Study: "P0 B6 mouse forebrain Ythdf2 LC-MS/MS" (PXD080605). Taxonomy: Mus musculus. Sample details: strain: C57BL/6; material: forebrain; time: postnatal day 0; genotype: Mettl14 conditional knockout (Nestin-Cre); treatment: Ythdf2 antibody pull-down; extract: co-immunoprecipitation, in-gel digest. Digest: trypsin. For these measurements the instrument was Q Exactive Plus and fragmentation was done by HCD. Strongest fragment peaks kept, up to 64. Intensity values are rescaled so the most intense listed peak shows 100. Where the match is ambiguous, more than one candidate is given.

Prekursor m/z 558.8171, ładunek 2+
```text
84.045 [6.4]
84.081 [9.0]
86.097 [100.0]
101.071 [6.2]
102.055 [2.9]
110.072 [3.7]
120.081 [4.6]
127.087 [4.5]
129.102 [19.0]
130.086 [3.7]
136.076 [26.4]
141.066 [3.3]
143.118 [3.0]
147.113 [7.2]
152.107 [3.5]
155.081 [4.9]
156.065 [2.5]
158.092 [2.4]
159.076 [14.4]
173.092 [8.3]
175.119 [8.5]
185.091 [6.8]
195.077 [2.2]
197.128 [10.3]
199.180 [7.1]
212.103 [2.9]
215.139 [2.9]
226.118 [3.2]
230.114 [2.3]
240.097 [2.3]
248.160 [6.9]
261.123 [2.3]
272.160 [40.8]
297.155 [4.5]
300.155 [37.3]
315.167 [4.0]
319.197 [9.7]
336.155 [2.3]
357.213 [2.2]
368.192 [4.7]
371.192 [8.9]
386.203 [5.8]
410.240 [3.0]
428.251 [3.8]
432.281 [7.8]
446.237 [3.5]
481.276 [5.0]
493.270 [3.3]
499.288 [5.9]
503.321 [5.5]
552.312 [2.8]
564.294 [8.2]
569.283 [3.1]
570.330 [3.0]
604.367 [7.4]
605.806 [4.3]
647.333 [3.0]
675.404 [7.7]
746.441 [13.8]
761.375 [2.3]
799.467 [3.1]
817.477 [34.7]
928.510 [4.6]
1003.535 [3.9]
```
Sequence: [Carbamidomethyl]-LEAAATALATK
How sure: 60%
Lower-ranked matches: LE[Carbamidomethyl]AAATALATK - 30%
Protein: Large ribosomal subunit protein uL4 (Rpl4, Q9D8E6)
What each peak is (first sequence): 84.045 is immonium E-H2O; 84.081 is immonium K-NH3; 86.097 is immonium L/I; 102.055 is immonium E; 129.102 is y1-H2O; 130.086 is y1-NH3; 143.118 is a1; 147.113 is y1; 155.081 is internal-AT-H2O; 173.092 is internal-AT; 248.160 is y2; 272.160 is a2; 300.155 is b2; 315.167 is internal-AAAT; 319.197 is y3; 357.213 is internal-ATAL; 371.192 is b3; 432.281 is y4; 503.321 is y5; 604.367 is y6; 675.404 is y7; 746.441 is y8; 799.467 is y9-H2O; 817.477 is y9; 928.510 is y10-H2O